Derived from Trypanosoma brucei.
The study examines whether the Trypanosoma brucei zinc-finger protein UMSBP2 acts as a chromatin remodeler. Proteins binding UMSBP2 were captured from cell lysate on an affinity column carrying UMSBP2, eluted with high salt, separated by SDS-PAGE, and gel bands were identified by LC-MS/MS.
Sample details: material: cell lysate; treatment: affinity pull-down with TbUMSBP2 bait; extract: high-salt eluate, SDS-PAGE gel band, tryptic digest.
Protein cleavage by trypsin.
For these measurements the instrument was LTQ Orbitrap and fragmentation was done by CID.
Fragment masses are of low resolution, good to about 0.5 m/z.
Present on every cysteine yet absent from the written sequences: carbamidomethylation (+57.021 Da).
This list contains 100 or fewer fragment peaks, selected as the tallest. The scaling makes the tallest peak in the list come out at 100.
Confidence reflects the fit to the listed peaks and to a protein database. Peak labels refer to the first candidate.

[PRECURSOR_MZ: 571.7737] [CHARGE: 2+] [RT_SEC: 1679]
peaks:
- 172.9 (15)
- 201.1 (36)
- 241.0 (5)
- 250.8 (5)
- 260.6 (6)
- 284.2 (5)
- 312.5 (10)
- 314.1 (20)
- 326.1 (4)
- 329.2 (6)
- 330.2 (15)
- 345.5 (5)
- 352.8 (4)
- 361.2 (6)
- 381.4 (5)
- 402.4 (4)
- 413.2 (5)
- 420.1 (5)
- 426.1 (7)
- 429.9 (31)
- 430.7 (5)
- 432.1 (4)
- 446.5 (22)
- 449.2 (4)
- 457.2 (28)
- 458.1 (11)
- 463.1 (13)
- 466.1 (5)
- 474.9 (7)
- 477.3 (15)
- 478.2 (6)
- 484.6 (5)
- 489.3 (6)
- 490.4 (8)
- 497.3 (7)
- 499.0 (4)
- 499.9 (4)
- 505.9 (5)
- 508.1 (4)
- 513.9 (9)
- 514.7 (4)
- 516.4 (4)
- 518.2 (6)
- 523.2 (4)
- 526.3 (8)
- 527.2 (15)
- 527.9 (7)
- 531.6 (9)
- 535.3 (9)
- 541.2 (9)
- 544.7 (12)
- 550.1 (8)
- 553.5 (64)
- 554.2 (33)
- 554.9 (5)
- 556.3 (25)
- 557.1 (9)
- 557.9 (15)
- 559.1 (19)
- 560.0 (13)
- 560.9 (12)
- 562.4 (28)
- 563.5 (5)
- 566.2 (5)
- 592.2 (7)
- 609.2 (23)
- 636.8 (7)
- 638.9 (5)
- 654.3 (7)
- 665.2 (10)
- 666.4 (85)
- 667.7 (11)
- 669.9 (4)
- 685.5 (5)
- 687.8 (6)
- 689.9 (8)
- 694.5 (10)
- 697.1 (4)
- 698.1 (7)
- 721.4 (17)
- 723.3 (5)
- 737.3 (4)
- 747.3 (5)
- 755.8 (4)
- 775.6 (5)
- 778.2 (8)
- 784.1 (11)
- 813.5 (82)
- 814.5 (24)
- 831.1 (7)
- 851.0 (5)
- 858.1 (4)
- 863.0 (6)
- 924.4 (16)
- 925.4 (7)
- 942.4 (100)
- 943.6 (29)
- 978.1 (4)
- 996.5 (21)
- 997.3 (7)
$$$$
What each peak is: 201.1: b2, 330.2: b3, 446.5: y4, 449.2: a4, 477.3: b4, 478.2: b4 M+1, 609.2: y5, 666.4: y6, 813.5: y7, 814.5: y7 M+1, 942.4: y8, 943.6: y8 M+1, 996.5: b9, 997.3: b9 M+1
Proposed peptide: AEEFGYDALK [very high]
Elemental formula: C52H75N11O18 | Calculated mass: 1141.5292 Da | Share of listed intensity explained: 37% | Bonds covered: 6 of 9 | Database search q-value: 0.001 | Organism: Trypanosoma brucei